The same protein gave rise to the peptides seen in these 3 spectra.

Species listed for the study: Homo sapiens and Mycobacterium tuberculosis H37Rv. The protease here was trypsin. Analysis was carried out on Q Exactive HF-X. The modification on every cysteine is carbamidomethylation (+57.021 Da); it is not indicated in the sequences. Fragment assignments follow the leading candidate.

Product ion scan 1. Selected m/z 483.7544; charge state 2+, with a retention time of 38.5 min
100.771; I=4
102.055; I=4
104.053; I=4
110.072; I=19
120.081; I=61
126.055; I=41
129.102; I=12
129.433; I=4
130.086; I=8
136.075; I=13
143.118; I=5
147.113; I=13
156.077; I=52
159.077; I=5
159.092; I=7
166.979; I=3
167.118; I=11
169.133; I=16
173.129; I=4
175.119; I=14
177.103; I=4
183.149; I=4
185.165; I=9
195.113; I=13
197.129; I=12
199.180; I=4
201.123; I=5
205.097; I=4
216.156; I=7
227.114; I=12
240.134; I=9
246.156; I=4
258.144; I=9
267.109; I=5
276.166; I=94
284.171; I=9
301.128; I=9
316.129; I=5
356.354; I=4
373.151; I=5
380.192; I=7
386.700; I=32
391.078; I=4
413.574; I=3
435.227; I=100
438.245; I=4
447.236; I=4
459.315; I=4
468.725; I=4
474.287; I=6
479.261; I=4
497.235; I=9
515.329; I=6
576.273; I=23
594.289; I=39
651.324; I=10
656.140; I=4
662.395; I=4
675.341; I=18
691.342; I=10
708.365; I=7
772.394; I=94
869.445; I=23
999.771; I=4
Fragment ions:
  175.119 y1
  276.166 y2
  576.273 y5
  675.341 y6
  772.394 y7
  386.700 y7++
  869.445 y8
  435.227 y8++
  195.113 b2
  691.342 b7
  177.103 b2-H2O
  167.118 a2
  169.133 PV-CO internal
  197.129 PV internal
  479.261 PPVAN internal
  497.235 PVAND internal
  594.289 PPVAND internal
Ranking: {"PPPVANDTR": "near certain"}

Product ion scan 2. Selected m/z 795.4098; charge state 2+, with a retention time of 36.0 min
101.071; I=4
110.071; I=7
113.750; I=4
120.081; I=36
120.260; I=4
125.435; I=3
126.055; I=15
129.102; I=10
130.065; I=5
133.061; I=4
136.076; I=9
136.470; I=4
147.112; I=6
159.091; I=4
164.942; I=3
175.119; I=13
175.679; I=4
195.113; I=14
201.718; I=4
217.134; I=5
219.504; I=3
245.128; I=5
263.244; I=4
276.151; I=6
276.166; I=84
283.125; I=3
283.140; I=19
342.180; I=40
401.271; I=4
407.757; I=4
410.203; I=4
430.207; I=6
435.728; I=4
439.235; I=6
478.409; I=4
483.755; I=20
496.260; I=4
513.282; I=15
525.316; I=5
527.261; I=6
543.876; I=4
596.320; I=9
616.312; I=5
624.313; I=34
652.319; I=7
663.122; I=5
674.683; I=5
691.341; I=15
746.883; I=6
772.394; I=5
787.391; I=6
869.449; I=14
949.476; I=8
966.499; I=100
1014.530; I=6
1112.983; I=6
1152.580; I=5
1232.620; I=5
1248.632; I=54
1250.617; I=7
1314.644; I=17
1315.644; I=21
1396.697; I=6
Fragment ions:
  175.119 y1
  276.166 y2
  772.394 y7
  869.449 y8
  966.499 y9
  483.755 y9++
  1248.632 y12
  746.883 y14++
  195.113 b2
  342.180 b3
  439.235 b4
  496.260 b5
  624.313 b6
  1014.530 b10
  1314.644 b13
  949.476 y9-NH3
  616.312 y12-NH3++
  596.320 a6
  217.134 PF-CO internal
  245.128 PF internal
  283.140 PGQ internal
  430.207 FPGQ internal
  527.261 PFPGQ internal
  101.071 Imm-Q
  120.081 Imm-F
  1315.644 b13 isotope
Ranking: {"PPFPGQPPPVANDTR": "near certain"}

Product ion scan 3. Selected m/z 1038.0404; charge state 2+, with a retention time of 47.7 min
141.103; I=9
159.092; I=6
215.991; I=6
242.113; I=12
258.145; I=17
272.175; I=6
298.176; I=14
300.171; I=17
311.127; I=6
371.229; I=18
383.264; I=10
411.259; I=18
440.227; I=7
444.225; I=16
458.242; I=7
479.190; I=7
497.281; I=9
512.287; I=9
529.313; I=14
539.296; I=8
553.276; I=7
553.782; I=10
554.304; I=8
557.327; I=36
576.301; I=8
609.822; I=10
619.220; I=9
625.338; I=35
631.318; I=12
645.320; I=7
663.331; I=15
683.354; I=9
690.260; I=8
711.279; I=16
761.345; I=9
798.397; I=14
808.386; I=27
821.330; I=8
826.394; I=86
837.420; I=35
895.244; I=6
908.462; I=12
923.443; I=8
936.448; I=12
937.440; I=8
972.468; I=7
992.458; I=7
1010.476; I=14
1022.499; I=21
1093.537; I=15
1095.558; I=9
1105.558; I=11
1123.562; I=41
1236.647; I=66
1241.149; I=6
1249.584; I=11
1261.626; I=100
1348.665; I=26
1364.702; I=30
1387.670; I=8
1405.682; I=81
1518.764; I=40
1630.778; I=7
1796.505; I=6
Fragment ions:
  497.281 y4
  554.304 y5
  625.338 y6
  837.420 y8
  908.462 y9
  1022.499 y10
  1093.537 y11
  1261.626 y13
  631.318 y13++
  1348.665 y14
  1405.682 y15
  1518.764 y16
  300.171 b2
  458.242 b4
  1387.670 y15-H2O
  440.227 b4-H2O
  539.296 b5-H2O
  272.175 a2
  242.113 GSP internal
  258.145 TGV internal
  371.229 TGVI internal
  444.225 WTGV internal
  159.092 Imm-W
Ranking: {"IWTGVIGSPAANAPDAGPPQR": "near certain"}

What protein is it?
Alanine and proline-rich secreted protein Apa (apa, P9WIR7, Mycobacterium tuberculosis).

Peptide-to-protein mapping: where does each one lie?
PPFPGQPPPVANDTR (150-164), PPPVANDTR (156-164), IWTGVIGSPAANAPDAGPPQR (238-258).

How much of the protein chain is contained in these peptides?
36 of the 325 residues, or 11%.